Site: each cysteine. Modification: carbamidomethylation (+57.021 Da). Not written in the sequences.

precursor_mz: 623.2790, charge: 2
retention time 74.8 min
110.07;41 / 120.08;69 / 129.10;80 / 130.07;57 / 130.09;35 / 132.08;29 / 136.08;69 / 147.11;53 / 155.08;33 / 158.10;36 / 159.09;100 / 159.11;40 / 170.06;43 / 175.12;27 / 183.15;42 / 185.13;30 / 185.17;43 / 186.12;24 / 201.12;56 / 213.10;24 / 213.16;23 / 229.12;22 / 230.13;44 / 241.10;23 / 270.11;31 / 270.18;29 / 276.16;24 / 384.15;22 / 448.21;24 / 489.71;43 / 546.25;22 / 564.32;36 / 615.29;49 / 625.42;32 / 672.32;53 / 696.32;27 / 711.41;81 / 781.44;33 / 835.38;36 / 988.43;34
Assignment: WAYETFGDEK
Estimated confidence: 99%
Modifications: none
Theoretical neutral mass: 1244.5350 Da
Share of listed intensity explained: 34%
Cleavages seen: 5 of 9
Source protein: Acetyl-CoA carboxylase (ACC1, A0A1D8PRR7)
Location: 121-130
Species: Candida albicans
Measured neutral mass: 1244.543 Da
Stretches of unproven order: W1-A2, Y3-E4, T5-F6, G7-D8
Peaks accounted for:
110.07;41 "unassigned" / 120.08;69 "imm(F)" / 129.10;80 "y1-H2O" / 130.07;57 "unassigned" / 130.09;35 "y1-NH3" / 132.08;29 "unassigned" / 136.08;69 "imm(Y)" / 147.11;53 "y1" / 155.08;33 "unassigned" / 158.10;36 "unassigned" / 159.09;100 "imm(W)" / 159.11;40 "unassigned" / 170.06;43 "unassigned" / 175.12;27 "unassigned" / 183.15;42 "unassigned" / 185.13;30 "unassigned" / 185.17;43 "unassigned" / 186.12;24 "unassigned" / 201.12;56 "unassigned" / 213.10;24 "unassigned" / 213.16;23 "unassigned" / 229.12;22 "unassigned" / 230.13;44 "a2" / 241.10;23 "unassigned" / 270.11;31 "unassigned" / 270.18;29 "unassigned" / 276.16;24 "y2" / 384.15;22 "unassigned" / 448.21;24 "y4" / 489.71;43 "unassigned" / 546.25;22 "unassigned" / 564.32;36 "unassigned" / 615.29;49 "unassigned" / 625.42;32 "unassigned" / 672.32;53 "unassigned" / 696.32;27 "y6" / 711.41;81 "unassigned" / 781.44;33 "unassigned" / 835.38;36 "unassigned" / 988.43;34 "y8"

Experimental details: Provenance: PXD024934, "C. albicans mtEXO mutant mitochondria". The sample derives from Candida albicans. Sample details: material: isolated mitochondria; extract: FASP trypsin digest. Proteins were digested with trypsin. Instrument = LTQ Orbitrap Elite; fragmentation = HCD.